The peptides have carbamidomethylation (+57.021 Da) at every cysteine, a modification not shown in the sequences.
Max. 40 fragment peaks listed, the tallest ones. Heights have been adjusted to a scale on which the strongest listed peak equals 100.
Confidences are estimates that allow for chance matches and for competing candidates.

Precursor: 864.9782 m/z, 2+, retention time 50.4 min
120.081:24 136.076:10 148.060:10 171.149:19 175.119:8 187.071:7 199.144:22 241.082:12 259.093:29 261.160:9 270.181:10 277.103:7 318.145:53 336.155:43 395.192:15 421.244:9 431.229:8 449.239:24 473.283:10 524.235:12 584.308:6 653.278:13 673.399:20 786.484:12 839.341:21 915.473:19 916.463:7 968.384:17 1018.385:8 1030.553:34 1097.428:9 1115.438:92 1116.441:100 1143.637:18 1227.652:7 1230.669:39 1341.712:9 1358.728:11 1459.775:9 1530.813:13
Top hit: VVATQSLDELSINAIR
Certainty: 99%
Modified residues: none | Chemical formula: C74H129N21O26 | Intensity explained: 29% | Cleavages seen: 10 of 15 | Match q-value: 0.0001 | Taxon: Synechocystis sp. | Observed mass: 1727.942 Da
Fragment assignments: 171.149 [a2], 175.119 [y1], 199.144 [b2], 270.181 [b3], 473.283 [y4], 673.399 [y6], 786.484 [y7], 1030.553 [y9], 1143.637 [y10], 1230.669 [y11], 1341.712 [y12-NH3], 1358.728 [y12], 1459.775 [y13], 1530.813 [y14]
Likely co-fragmented peptide: STFLYPPAEEEGEEE, 2+, precursor 863.87. Ions: 148.060 [y1], 277.103 [y2], 336.155 [b3], 449.239 [b4], 1018.385 [y9], 1115.438 [y10]

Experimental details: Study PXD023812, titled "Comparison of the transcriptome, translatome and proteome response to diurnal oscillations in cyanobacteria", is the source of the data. The sample was sourced from Synechocystis sp. PCC 6803 substr. GT-I. Protein digestion was performed with trypsin. Run on Q Exactive HF, fragmented with HCD.